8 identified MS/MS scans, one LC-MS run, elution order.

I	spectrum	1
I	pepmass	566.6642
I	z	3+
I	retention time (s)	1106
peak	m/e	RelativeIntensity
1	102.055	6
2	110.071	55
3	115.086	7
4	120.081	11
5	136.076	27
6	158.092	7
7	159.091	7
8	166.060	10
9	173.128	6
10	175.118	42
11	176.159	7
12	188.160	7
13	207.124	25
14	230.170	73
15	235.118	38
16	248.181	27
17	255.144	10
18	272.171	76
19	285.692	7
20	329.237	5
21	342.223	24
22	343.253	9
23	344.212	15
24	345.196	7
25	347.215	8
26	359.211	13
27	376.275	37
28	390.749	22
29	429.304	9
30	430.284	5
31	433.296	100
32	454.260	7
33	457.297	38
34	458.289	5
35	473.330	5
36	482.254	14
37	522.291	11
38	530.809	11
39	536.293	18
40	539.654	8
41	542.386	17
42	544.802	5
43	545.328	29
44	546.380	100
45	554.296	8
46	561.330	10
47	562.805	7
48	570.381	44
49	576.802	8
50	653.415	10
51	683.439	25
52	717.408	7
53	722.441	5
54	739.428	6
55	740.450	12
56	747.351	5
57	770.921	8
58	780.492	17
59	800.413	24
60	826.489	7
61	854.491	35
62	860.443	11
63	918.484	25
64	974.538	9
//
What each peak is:
376.275 → y(1)+ +K[TMT6plex]
433.296 → y(2)+ +G
546.380 → y(3)+ +L
683.439 → y(4)+ +H
342.223 → y(4)++
780.492 → y(5)+ +P
390.749 → y(5)++
344.212 → b(1)+ +[TMT6plex]-N
457.297 → b(2)+ +L
570.381 → b(3)+ +I
918.484 → b(6)+ +M[Oxidation]SN
576.802 → b(8)++ +PH
653.415 → b(4)-CH4SO+
740.450 → b(5)-CH4SO+
854.491 → b(6)-CH4SO+
429.304 → a(2)+
542.386 → a(3)+
545.328 → precursor-CH4SO+++
207.124 → int PH-CO
235.118 → int PH
110.071 → imm H
230.170 → intact tag
Best match: [TMT6plex]-NLIM[Oxidation]SNPHLGK[TMT6plex] (0.99)
Modified residues: a TMT 6/10/11-plex tag on the N-terminus, oxidation on M4 and a TMT 6/10/11-plex tag on K11 | Formula: C69[13C]8H130N18[15N]2O20S | Intensity explained: 60%

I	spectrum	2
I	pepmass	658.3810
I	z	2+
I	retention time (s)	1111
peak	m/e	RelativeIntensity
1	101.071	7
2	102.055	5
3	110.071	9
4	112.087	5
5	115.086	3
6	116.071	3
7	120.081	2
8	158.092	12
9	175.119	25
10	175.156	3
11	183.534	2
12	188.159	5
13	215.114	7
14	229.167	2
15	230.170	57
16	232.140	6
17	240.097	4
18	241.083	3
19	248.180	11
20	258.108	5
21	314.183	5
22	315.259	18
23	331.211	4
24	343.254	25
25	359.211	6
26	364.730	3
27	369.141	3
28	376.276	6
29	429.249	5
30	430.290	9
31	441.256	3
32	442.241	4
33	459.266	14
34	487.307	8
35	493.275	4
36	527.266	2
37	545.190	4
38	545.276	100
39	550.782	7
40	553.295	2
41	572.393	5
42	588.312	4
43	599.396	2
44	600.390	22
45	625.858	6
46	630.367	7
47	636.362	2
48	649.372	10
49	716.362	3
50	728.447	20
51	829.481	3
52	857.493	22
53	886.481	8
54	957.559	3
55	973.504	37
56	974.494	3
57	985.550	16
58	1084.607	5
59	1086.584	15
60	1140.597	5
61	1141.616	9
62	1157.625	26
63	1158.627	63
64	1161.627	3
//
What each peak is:
175.119 → y(1)+ +R
232.140 → y(2)+ +G
331.211 → y(3)+ +V
459.266 → y(4)+ +Q
588.312 → y(5)+ +E
716.362 → y(6)+ +Q
886.481 → y(8)+ +GL
973.504 → y(9)+ +S
343.254 → b(1)+ +[TMT6plex]-L
430.290 → b(2)+ +S
487.307 → b(3)+ +G
600.390 → b(4)+ +L
728.447 → b(5)+ +Q
857.493 → b(6)+ +E
985.550 → b(7)+ +Q
1084.607 → b(8)+ +V
158.092 → y(1)-NH3+
215.114 → y(2)-NH3+
314.183 → y(3)-NH3+
441.256 → y(4)-H2O+
442.241 → y(4)-NH3+
315.259 → a(1)+
572.393 → a(4)+
957.559 → a(7)+
649.372 → precursor-H2O++
240.097 → int QE-H2O
258.108 → int QE
101.071 → imm Q
102.055 → imm E
112.087 → imm R-NH3
230.170 → intact tag
Best match: [TMT6plex]-LSGLQEQVGR (0.99)
Modified residues: a TMT 6/10/11-plex tag on the N-terminus | Formula: C53[13C]4H99N16[15N]O18 | Intensity explained: 53%

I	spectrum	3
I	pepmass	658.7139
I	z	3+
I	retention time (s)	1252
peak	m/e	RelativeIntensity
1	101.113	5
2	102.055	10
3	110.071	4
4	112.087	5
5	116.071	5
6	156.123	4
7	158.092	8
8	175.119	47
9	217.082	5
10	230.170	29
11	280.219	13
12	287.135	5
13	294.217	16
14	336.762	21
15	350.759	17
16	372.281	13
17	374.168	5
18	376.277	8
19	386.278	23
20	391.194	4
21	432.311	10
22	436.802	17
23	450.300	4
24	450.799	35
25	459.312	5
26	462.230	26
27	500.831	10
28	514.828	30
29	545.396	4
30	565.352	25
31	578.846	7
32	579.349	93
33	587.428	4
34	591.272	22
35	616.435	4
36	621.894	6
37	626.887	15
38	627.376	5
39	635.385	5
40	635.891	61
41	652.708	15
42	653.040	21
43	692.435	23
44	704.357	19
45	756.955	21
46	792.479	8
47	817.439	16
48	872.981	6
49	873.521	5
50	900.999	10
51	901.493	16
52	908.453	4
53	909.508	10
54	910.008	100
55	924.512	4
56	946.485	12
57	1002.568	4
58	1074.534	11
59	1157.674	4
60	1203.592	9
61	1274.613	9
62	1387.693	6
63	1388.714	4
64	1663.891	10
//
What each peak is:
175.119 → y(1)+ +R
391.194 → y(3)+ +SE
462.230 → y(4)+ +A
591.272 → y(5)+ +E
704.357 → y(6)+ +I
817.439 → y(7)+ +L
946.485 → y(8)+ +E
1074.534 → y(9)+ +Q
1203.592 → y(10)+ +E
1274.613 → y(11)+ +A
1387.693 → y(12)+ +L
587.428 → b(1)+ +[TMT6plex]-K[TMT6plex]
294.217 → b(1)++
350.759 → b(2)++ +L
386.278 → b(3)++ +A
450.799 → b(4)++ +E
514.828 → b(5)++ +Q
579.349 → b(6)++ +E
635.891 → b(7)++ +L
692.435 → b(8)++ +I
756.955 → b(9)++ +E
792.479 → b(10)++ +A
158.092 → y(1)-NH3+
287.135 → y(2)-NH3+
374.168 → y(3)-NH3+
626.887 → b(7)-H2O++
627.376 → b(7)-NH3++
652.708 → precursor-H2O+++
653.040 → precursor-NH3+++
217.082 → int SE
102.055 → imm E
112.087 → imm R-NH3
230.170 → intact tag
Best match: [TMT6plex]-K[TMT6plex]LAEQELIEASER (0.99)
Modified residues: a TMT 6/10/11-plex tag on the N-terminus and a TMT 6/10/11-plex tag on K1 | Formula: C80[13C]8H150N20[15N]2O28 | Intensity explained: 64%

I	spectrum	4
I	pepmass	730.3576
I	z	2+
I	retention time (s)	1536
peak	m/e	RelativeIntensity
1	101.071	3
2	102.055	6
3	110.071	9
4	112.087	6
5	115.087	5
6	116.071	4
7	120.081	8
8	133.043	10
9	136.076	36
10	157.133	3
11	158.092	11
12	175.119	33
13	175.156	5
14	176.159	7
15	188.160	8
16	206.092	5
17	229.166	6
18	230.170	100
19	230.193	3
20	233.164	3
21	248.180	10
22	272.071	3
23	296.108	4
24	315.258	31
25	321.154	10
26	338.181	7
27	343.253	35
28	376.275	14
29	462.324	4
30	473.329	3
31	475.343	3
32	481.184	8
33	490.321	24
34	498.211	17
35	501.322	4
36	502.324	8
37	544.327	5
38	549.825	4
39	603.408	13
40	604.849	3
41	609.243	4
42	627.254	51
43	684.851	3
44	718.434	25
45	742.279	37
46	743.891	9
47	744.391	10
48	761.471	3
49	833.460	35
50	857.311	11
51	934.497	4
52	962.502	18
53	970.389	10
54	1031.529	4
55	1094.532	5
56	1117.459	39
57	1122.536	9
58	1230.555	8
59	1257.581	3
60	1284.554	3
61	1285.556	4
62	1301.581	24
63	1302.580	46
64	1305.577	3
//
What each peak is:
175.119 → y(1)+ +R
338.181 → y(2)+ +Y
498.211 → y(3)+ +C[Carbamidomethyl]
627.254 → y(4)+ +E
742.279 → y(5)+ +D
857.311 → y(6)+ +D
970.389 → y(7)+ +L
1117.459 → y(8)+ +F
343.253 → b(1)+ +[TMT6plex]-I
490.321 → b(2)+ +F
603.408 → b(3)+ +L
718.434 → b(4)+ +D
833.460 → b(5)+ +D
962.502 → b(6)+ +E
1122.536 → b(7)+ +C[Carbamidomethyl]
158.092 → y(1)-NH3+
321.154 → y(2)-NH3+
481.184 → y(3)-NH3+
609.243 → y(4)-H2O+
315.258 → a(1)+
462.324 → a(2)+
1094.532 → a(7)+
102.055 → imm E
112.087 → imm R-NH3
120.081 → imm F
133.043 → imm C(cam)
136.076 → imm Y
230.170 → intact tag
Best match: [TMT6plex]-IFLDDEC[Carbamidomethyl]YR (0.99)
Modified residues: a TMT 6/10/11-plex tag on the N-terminus and carbamidomethylation on C7 | Formula: C62[13C]4H99N14[15N]O20S | Intensity explained: 71%

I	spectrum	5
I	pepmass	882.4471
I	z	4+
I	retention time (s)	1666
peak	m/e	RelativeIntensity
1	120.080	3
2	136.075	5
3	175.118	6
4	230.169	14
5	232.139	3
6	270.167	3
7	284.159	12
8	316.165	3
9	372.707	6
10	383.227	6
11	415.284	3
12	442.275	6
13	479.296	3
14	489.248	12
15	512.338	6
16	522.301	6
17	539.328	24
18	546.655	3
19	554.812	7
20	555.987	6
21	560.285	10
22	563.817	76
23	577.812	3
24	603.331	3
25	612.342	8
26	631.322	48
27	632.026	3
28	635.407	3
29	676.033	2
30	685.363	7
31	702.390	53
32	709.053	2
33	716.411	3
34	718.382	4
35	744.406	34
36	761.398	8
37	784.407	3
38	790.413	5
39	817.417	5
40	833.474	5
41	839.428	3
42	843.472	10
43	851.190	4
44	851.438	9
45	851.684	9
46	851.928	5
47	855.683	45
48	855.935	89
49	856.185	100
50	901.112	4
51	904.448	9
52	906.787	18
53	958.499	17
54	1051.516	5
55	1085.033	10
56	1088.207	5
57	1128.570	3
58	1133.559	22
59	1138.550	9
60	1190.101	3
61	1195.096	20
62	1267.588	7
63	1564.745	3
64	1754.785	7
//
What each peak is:
175.118 → y(1)+ +R
232.139 → y(2)+ +G
442.275 → y(4)+ +PL
539.328 → y(5)+ +P
270.167 → y(5)++
702.390 → y(6)+ +Y
489.248 → b(3)+ +[TMT6plex]-SGD
560.285 → b(4)+ +A
631.322 → b(5)+ +A
744.406 → b(6)+ +I
843.472 → b(7)+ +V
522.301 → y(5)-NH3+
685.363 → y(6)-NH3+
1133.559 → y(10)-H2O+
603.331 → a(5)+
716.411 → a(6)+
512.338 → int PGK[TMT6plex]
120.080 → imm F
136.075 → imm Y
230.169 → intact tag
Best match: [TMT6plex]-SGDAAIVEM[Oxidation]IPGK[TMT6plex]PM[Oxidation]C[Carbamidomethyl]VESFSQYPPLGR (0.90)
Modified residues: a TMT 6/10/11-plex tag on the N-terminus, oxidation on M9, a TMT 6/10/11-plex tag on K13, oxidation on M15 and carbamidomethylation on C16 | Formula: C149[13C]8H250N36[15N]2O47S3 | Intensity explained: 33%

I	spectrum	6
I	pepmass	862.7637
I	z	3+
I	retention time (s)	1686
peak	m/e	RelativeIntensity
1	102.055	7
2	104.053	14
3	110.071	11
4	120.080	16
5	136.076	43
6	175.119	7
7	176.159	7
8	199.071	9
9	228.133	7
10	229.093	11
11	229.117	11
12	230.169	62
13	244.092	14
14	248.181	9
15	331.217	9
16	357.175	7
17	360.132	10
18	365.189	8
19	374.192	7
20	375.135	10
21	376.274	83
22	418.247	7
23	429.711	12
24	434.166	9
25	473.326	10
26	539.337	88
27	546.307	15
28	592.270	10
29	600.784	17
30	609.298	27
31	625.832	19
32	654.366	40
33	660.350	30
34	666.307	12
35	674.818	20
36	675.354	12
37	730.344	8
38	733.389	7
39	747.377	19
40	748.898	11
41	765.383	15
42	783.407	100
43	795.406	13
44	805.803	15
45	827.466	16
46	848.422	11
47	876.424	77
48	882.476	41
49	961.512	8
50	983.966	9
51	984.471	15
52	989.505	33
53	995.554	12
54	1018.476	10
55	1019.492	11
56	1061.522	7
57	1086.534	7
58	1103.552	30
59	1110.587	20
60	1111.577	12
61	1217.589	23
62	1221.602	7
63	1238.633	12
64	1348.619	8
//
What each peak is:
376.274 → y(1)+ +K[TMT6plex]
539.337 → y(2)+ +Y
654.366 → y(3)+ +D
783.407 → y(4)+ +E
882.476 → y(5)+ +V
995.554 → y(6)+ +L
1110.587 → y(7)+ +D
1238.633 → y(8)+ +Q
331.217 → b(1)+ +[TMT6plex]-T
418.247 → b(2)+ +S
546.307 → b(3)+ +Q
660.350 → b(4)+ +N
747.377 → b(5)+ +S
876.424 → b(6)+ +E
989.505 → b(7)+ +L
1103.552 → b(8)+ +N
1217.589 → b(9)+ +N
1348.619 → b(10)+ +M
1221.602 → y(8)-NH3+
730.344 → b(5)-NH3+
1086.534 → b(8)-NH3+
961.512 → a(7)+
228.133 → int LN
229.093 → int NN
229.117 → int DL
244.092 → int QD
357.175 → int ELN
360.132 → int NNM
375.135 → int MQD
102.055 → imm E
104.053 → imm M
136.076 → imm Y
230.169 → intact tag
Best match: [TMT6plex]-TSQNSELNNMQDLVEDYK[TMT6plex] (0.99)
Modified residues: a TMT 6/10/11-plex tag on the N-terminus and a TMT 6/10/11-plex tag on K18 | Formula: C103[13C]8H178N26[15N]2O40S | Intensity explained: 70%

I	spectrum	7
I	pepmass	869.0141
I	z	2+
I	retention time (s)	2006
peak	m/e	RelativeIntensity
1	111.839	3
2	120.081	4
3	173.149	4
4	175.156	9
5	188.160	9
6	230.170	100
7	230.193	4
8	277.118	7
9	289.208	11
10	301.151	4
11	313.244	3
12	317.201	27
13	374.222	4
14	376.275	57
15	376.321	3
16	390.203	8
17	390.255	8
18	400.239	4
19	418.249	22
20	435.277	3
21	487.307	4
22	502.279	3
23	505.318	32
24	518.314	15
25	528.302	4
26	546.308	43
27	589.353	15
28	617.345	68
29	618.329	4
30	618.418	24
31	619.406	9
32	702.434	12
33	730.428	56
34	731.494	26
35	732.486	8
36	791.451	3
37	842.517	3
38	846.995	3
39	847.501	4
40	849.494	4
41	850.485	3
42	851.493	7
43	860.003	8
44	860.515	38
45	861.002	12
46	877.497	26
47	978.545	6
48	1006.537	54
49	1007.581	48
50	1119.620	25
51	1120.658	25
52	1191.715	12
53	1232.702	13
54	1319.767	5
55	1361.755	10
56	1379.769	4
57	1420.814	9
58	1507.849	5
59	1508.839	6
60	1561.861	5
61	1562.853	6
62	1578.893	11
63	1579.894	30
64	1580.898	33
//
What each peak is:
376.275 → y(1)+ +K[TMT6plex]
505.318 → y(2)+ +E
731.494 → y(4)+ +IL
1191.715 → y(8)+
1319.767 → y(9)+ +Q
1420.814 → y(10)+ +T
317.201 → b(1)+ +[TMT6plex]-S
418.249 → b(2)+ +T
546.308 → b(3)+ +Q
617.345 → b(4)+ +A
730.428 → b(5)+ +I
877.497 → b(6)+ +F
1006.537 → b(7)+ +E
1119.620 → b(8)+ +I
1232.702 → b(9)+ +L
1361.755 → b(10)+ +E
487.307 → y(2)-H2O+
842.517 → y(5)-H2O+
400.239 → b(2)-H2O+
528.302 → b(3)-H2O+
289.208 → a(1)+
390.255 → a(2)+
518.314 → a(3)+
589.353 → a(4)+
702.434 → a(5)+
978.545 → a(7)+
860.003 → precursor-H2O++
277.118 → int FE
301.151 → int TQA
390.203 → int IFE
120.081 → imm F
230.170 → intact tag
Best match: [TMT6plex]-STQAIFEILEK[TMT6plex] (0.99)
Modified residues: a TMT 6/10/11-plex tag on the N-terminus and a TMT 6/10/11-plex tag on K11 | Formula: C74[13C]8H135N15[15N]2O23 | Intensity explained: 67%

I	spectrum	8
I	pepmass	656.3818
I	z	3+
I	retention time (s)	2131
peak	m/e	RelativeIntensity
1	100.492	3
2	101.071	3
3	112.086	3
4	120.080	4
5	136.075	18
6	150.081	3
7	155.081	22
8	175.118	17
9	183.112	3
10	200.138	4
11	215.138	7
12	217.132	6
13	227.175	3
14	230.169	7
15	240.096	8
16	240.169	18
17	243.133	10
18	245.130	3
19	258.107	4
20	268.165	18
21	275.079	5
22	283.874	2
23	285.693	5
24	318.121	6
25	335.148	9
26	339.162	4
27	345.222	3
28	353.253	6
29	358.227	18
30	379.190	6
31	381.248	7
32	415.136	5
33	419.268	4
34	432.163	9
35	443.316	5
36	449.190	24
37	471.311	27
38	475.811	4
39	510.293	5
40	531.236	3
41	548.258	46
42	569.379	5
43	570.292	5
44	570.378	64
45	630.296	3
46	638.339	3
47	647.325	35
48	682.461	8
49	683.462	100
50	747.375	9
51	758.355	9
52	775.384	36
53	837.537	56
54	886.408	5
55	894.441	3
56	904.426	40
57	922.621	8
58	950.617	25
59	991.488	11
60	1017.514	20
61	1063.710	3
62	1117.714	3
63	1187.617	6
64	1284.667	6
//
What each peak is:
175.118 → y(1)+ +R
335.148 → y(2)+ +C[Carbamidomethyl]
449.190 → y(3)+ +N
548.258 → y(4)+ +V
647.325 → y(5)+ +V
775.384 → y(6)+ +Q
904.426 → y(7)+ +E
1017.514 → y(8)+ +L
1187.617 → y(10)+ +GI
1284.667 → y(11)+ +P
358.227 → b(1)+ +[TMT6plex]-Q
471.311 → b(2)+ +I
570.378 → b(3)+ +V
683.462 → b(4)+ +L
837.537 → b(6)+ +PG
950.617 → b(7)+ +I
1063.710 → b(8)+ +L
318.121 → y(2)-NH3+
432.163 → y(3)-NH3+
531.236 → y(4)-NH3+
630.296 → y(5)-NH3+
758.355 → y(6)-NH3+
886.408 → y(7)-H2O+
443.316 → a(2)+
922.621 → a(7)+
155.081 → int PG
215.138 → int LE-CO
227.175 → int IL
240.096 → int EQ-H2O
243.133 → int LE
258.107 → int EQ
268.165 → int LPG
275.079 → int NC[Carbamidomethyl]
381.248 → int LPGI
510.293 → int PGILE
101.071 → imm Q
112.086 → imm R-NH3
230.169 → intact tag
Best match: [TMT6plex]-QIVLPGILEQVVNC[Carbamidomethyl]R (0.99)
Modified residues: a TMT 6/10/11-plex tag on the N-terminus and carbamidomethylation on C14 | Formula: C84[13C]4H152N23[15N]O24S | Intensity explained: 82%

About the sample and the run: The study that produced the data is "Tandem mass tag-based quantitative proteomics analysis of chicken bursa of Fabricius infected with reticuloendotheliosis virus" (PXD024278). The sample was taken from Gallus gallus. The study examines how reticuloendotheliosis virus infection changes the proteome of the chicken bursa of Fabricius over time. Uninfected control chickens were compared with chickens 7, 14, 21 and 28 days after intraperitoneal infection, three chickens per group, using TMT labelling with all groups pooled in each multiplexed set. Experimental condition: strain: specific-pathogen-free chicken; material: bursa of Fabricius; fraction: 5. Proteins were proteolysed with trypsin. The spectra come from Q Exactive Plus, and fragmentation was by HCD.